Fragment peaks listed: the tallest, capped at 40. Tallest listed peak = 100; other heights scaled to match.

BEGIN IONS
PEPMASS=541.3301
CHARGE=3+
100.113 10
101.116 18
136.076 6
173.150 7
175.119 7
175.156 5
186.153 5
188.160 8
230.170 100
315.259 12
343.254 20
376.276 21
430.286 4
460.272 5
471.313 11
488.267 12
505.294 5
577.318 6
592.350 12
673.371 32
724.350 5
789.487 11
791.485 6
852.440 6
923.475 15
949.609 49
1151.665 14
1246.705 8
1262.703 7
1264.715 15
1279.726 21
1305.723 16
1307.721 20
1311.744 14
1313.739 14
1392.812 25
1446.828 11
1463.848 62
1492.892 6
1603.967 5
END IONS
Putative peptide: [TMT6plex]-LQSDK[TMT6plex]SEK[TMT6plex]
Certainty: 99%
Calculated monoisotopic mass: 1620.9655 Da | Intensity explained: 48% | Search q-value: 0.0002 | Protein match: UPF0421 protein SAV1889 (SAV1889, Q7A2R3) | Protein positions: 185-192 | Neutral mass: 1620.968 Da | Stretches of unproven order: S3-D4, S6-E7
Ion assignments: 230.17 [tag ion], 949.61 [y4], 673.37 [b4], 376.28 [y1], 1279.73 [y7], 343.25 [b1], 1151.67 [y6], 315.26 [a1], 592.35 [y3], 471.31 [b2], 1246.71 [b7], 1262.70 [y7-NH3]

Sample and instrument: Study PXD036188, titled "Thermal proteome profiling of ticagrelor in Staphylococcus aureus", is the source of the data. Taxonomy: Staphylococcus aureus. The sample: tmt mix: ticagrelor doses and temperatures (2D thermal proteome profiling). Enzyme: trypsin. Instrument for these spectra: Q Exactive.